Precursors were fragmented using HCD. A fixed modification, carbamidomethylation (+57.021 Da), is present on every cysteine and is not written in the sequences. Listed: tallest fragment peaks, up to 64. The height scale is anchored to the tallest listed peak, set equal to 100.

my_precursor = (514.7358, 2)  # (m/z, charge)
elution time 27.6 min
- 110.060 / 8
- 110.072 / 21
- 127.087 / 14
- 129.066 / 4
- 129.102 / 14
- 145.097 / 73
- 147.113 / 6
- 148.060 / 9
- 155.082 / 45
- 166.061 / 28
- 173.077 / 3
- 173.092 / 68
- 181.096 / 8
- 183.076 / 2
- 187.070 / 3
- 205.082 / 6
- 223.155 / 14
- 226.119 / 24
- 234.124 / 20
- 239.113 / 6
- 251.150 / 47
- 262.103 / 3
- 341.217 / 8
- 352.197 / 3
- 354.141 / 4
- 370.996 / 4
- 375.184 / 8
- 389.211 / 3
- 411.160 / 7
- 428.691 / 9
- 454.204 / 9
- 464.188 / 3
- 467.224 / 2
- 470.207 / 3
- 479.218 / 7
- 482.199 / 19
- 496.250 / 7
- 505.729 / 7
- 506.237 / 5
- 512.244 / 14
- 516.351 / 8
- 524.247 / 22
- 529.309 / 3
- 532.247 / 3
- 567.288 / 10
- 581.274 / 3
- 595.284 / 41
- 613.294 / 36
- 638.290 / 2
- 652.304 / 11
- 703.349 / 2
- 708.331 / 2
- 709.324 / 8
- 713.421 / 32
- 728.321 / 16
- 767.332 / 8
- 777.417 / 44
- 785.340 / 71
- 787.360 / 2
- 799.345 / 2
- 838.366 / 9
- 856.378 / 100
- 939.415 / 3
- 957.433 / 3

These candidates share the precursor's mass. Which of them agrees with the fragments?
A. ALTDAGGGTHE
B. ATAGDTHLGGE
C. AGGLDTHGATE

Candidate B, ATAGDTHLGGE. Count of matched b and y ions: 3 for A, 13 for B and 6 for C.

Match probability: 99%
Annotation: 856.378 y(9) | 145.097 a(2) | 785.340 y(8) | 173.092 b(2) | 251.150 int. HL | 155.082 b(2)-H2O | 595.284 y(6)-H2O | 613.294 y(6) | 226.119 b(3)-H2O | 110.072 H immonium | 728.321 y(7) | 223.155 int. HL-CO | 512.244 y(5) | 428.691 y(9) 2+ | 838.366 y(9)-H2O | 148.060 y(1) | 767.332 y(8)-H2O | 375.184 y(4) | 505.729 precursor-H2O 2+ | 479.218 y(10) 2+ | 411.160 int. GDTH | 205.082 y(2) | 239.113 int. TH | 354.141 int. DTH | 129.066 int. AG | 352.197 int. THL | 262.103 y(3) | 470.207 y(10)-H2O 2+ | 957.433 y(10) | 939.415 y(10)-H2O | 187.070 y(2)-H2O | 467.224 int. DTHL